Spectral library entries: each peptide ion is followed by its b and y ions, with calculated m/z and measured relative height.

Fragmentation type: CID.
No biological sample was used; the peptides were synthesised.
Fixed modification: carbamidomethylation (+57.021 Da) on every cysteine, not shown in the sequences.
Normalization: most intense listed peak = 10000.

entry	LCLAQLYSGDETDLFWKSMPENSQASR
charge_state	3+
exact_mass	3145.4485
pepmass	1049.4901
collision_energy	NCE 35
| M/Z | Intensity | annotation |
| :--- | :--- | :--- |
| 387.21 | 500 | b3 |
| 444.71 | 100 | y8^2+ |
| 458.24 | 400 | b4 |
| 548.28 | 100 | y5 |
| 586.30 | 500 | b5 |
| 617.80 | 500 | y11^2+ |
| 662.32 | 200 | y6 |
| 699.39 | 1000 | b6 |
| 710.84 | 900 | y12^2+ |
| 784.37 | 700 | y13^2+ |
| 791.36 | 100 | y7 |
| 840.91 | 300 | y14^2+ |
| 862.45 | 800 | b7 |
| 888.42 | 3701 | y8 |
| 898.43 | 300 | y15^2+ |
| 949.48 | 700 | b8 |
| 1006.50 | 400 | b9 |
| 1013.47 | 500 | y17^2+ |
| 1019.46 | 500 | y9 |
| 1020.99 | 200 | b17^2+ |
| 1064.51 | 100 | b18^2+ |
| 1070.98 | 200 | y18^2+ |
| 1099.49 | 3799 | y19^2+ |
| 1106.49 | 900 | y10 |
| 1121.53 | 800 | b10 |
| 1130.03 | 800 | b19^2+ |
| 1143.01 | 6802 | y20^2+ |
| 1224.54 | 10000 | y21^2+ |
| 1234.58 | 200 | y11 |
| 1281.08 | 5098 | y22^2+ |
| 1343.61 | 100 | b23^2+ |
| 1345.11 | 3201 | y23^2+ |
| 1380.63 | 4099 | y24^2+ |
| 1420.66 | 200 | y12 |
| 1437.17 | 3501 | y25^2+ |
| 1579.73 | 200 | b14 |
| 1680.82 | 100 | y14 |
| 1726.80 | 200 | b15 |
$$$$

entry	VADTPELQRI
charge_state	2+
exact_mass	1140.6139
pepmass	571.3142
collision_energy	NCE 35
| M/Z | Intensity | annotation |
| :--- | :--- | :--- |
| 171.11 | 400 | b2 |
| 286.14 | 1000 | b3 |
| 288.20 | 1600 | y2 |
| 378.22 | 1700 | y6^2+ |
| 387.19 | 4600 | b4 |
| 416.26 | 1100 | y3 |
| 428.75 | 900 | y7^2+ |
| 484.24 | 200 | b5 |
| 486.26 | 600 | y8^2+ |
| 505.77 | 2900 | b9^2+ |
| 521.78 | 400 | y9^2+ |
| 529.35 | 800 | y4 |
| 613.28 | 300 | b6 |
| 658.39 | 400 | y5 |
| 726.37 | 300 | b7 |
| 755.44 | 10000 | y6 |
| 854.43 | 600 | b8 |
| 856.49 | 1500 | y7 |
| 971.52 | 2600 | y8 |
| 1042.55 | 200 | y9 |
$$$$

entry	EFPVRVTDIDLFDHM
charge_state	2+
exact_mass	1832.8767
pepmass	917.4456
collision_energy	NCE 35
| M/Z | Intensity | annotation |
| :--- | :--- | :--- |
| 287.12 | 800 | y2 |
| 374.17 | 100 | b3 |
| 402.14 | 700 | y3 |
| 445.71 | 300 | y7^2+ |
| 472.75 | 200 | b8^2+ |
| 473.24 | 300 | b4 |
| 549.21 | 1000 | y4 |
| 553.74 | 100 | y9^2+ |
| 586.80 | 200 | b10^2+ |
| 603.28 | 300 | y10^2+ |
| 629.34 | 500 | b5 |
| 643.34 | 300 | b11^2+ |
| 662.30 | 3501 | y5 |
| 681.33 | 400 | y11^2+ |
| 716.88 | 200 | b12^2+ |
| 728.41 | 500 | b6 |
| 730.86 | 200 | y12^2+ |
| 774.39 | 300 | b13^2+ |
| 777.32 | 2100 | y6 |
| 779.39 | 1899 | y13^2+ |
| 829.46 | 1100 | b7 |
| 842.92 | 4800 | b14^2+ |
| 852.92 | 10000 | y14^2+ |
| 890.41 | 5298 | y7 |
| 944.48 | 5498 | b8 |
| 1005.43 | 500 | y8 |
| 1057.57 | 1700 | b9 |
| 1106.48 | 600 | y9 |
| 1172.59 | 4800 | b10 |
| 1205.55 | 300 | y10 |
| 1285.68 | 1200 | b11 |
| 1361.65 | 200 | y11 |
| 1432.75 | 1899 | b12 |
| 1547.77 | 4600 | b13 |
| 1557.77 | 200 | y13 |
$$$$

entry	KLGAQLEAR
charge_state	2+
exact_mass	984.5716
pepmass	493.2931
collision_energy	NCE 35
| M/Z | Intensity | annotation |
| :--- | :--- | :--- |
| 175.12 | 400 | y1 |
| 242.19 | 600 | b2 |
| 246.16 | 4900 | y2 |
| 299.21 | 100 | b3 |
| 370.24 | 400 | b4 |
| 375.20 | 500 | y3 |
| 429.25 | 500 | y8^2+ |
| 488.28 | 400 | y4 |
| 611.39 | 300 | b6 |
| 616.34 | 1300 | y5 |
| 687.38 | 700 | y6 |
| 740.43 | 4399 | b7 |
| 744.40 | 10000 | y7 |
| 811.47 | 300 | b8 |
| 857.48 | 7202 | y8 |
$$$$

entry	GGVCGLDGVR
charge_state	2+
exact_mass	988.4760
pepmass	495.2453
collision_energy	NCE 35
| M/Z | Intensity | annotation |
| :--- | :--- | :--- |
| 175.12 | 1765 | y1 |
| 214.12 | 1294 | b3 |
| 274.19 | 471 | y2 |
| 331.21 | 2705 | y3 |
| 374.15 | 3882 | b4 |
| 388.69 | 9414 | y7^2+ |
| 431.17 | 1412 | b5 |
| 438.22 | 4236 | y8^2+ |
| 446.24 | 4587 | y4 |
| 466.73 | 1882 | y9^2+ |
| 544.25 | 2942 | b6 |
| 559.32 | 1765 | y5 |
| 616.34 | 10000 | y6 |
| 659.28 | 2118 | b7 |
| 716.30 | 235 | b8 |
| 776.37 | 7646 | y7 |
| 815.37 | 2825 | b9 |
| 875.44 | 118 | y8 |
$$$$

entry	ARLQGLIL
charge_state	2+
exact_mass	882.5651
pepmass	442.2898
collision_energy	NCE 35
| M/Z | Intensity | annotation |
| :--- | :--- | :--- |
| 132.10 | 900 | y1 |
| 228.15 | 100 | b2 |
| 245.19 | 2700 | y2 |
| 320.20 | 600 | b6^2+ |
| 341.23 | 200 | b3 |
| 376.74 | 10000 | b7^2+ |
| 415.29 | 500 | y4 |
| 469.29 | 800 | b4 |
| 526.31 | 200 | b5 |
| 639.39 | 4900 | b6 |
| 656.43 | 200 | y6 |
| 752.48 | 6499 | b7 |
$$$$

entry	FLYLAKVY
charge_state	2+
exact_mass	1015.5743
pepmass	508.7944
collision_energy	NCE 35
| M/Z | Intensity | annotation |
| :--- | :--- | :--- |
| 182.08 | 1100 | y1 |
| 261.16 | 3701 | b2 |
| 281.15 | 700 | y2 |
| 378.72 | 1200 | y6^2+ |
| 409.24 | 800 | y3 |
| 418.26 | 200 | b7^2+ |
| 424.22 | 1899 | b3 |
| 435.26 | 300 | y7^2+ |
| 480.28 | 2400 | y4 |
| 537.31 | 800 | b4 |
| 593.37 | 2400 | y5 |
| 608.34 | 800 | b5 |
| 736.44 | 700 | b6 |
| 756.43 | 10000 | y6 |
| 835.51 | 2900 | b7 |
| 869.51 | 100 | y7 |
$$$$

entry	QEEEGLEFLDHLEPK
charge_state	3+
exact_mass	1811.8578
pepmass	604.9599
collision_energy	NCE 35
| M/Z | Intensity | annotation |
| :--- | :--- | :--- |
| 244.17 | 2041 | y2 |
| 312.18 | 408 | y5^2+ |
| 369.69 | 1021 | y6^2+ |
| 373.21 | 204 | y3 |
| 426.23 | 612 | y7^2+ |
| 499.77 | 2654 | y8^2+ |
| 564.29 | 5713 | y9^2+ |
| 620.83 | 1224 | y10^2+ |
| 623.35 | 204 | y5 |
| 649.34 | 10000 | y11^2+ |
| 713.86 | 4285 | y12^2+ |
| 738.38 | 408 | y6 |
| 778.39 | 3469 | y13^2+ |
| 785.36 | 1837 | b13^2+ |
| 842.91 | 408 | y14^2+ |
$$$$

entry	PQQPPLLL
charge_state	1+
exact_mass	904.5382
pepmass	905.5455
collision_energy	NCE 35
| M/Z | Intensity | annotation |
| :--- | :--- | :--- |
| 354.18 | 300 | b3 |
| 455.32 | 400 | y4 |
| 552.38 | 10000 | y5 |
| 661.37 | 1500 | b6 |
| 680.43 | 1000 | y6 |
| 774.45 | 5698 | b7 |
| 808.49 | 100 | y7 |
$$$$

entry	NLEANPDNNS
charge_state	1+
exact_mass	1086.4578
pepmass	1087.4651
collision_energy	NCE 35
| M/Z | Intensity | annotation |
| :--- | :--- | :--- |
| 428.21 | 100 | b4 |
| 542.26 | 800 | b5 |
| 546.22 | 10000 | y5 |
| 639.31 | 300 | b6 |
| 660.26 | 2700 | y6 |
| 731.30 | 1000 | y7 |
| 754.34 | 900 | b7 |
| 860.34 | 400 | y8 |
| 868.38 | 1700 | b8 |
| 973.42 | 500 | y9 |
| 982.42 | 9302 | b9 |
$$$$